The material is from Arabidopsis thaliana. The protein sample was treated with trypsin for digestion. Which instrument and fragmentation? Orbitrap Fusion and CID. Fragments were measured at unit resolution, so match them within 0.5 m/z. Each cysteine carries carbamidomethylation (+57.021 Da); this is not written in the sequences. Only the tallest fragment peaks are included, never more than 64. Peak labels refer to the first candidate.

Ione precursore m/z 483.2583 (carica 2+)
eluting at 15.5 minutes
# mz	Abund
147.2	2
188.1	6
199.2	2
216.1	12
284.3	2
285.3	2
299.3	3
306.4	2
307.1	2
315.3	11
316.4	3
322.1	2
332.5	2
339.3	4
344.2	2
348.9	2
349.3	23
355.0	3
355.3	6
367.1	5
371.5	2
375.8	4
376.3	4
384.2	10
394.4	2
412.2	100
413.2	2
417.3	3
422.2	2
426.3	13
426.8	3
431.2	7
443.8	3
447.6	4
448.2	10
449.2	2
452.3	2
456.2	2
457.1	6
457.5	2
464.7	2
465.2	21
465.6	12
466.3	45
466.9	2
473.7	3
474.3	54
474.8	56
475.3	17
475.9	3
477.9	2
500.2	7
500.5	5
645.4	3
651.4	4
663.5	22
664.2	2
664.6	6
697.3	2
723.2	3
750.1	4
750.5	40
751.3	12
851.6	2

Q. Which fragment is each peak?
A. 147.2: y1 +K, 315.3: y3 +PA, 500.5: y5 +GK, 663.5: y6 +Y, 750.5: y7 +S, 375.8: y7(2+), 216.1: b2 +NT, 466.3: b4 +SY, 651.4: b6 +GK, 645.4: y6-H2O, 199.2: b2-NH3, 448.2: b4-H2O, 188.1: a2, 426.3: y8(2+) or y4-NH3, 474.3: p-H2O(2+), 751.3: y7 M+1

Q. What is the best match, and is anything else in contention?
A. NTSYGKPAK, 99%

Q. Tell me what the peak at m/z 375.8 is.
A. At m/z 375.8: y7(2+), corresponding to the last 7 residues (SYGKPAK), charge 2+.

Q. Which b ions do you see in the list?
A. b2, b4 and b6.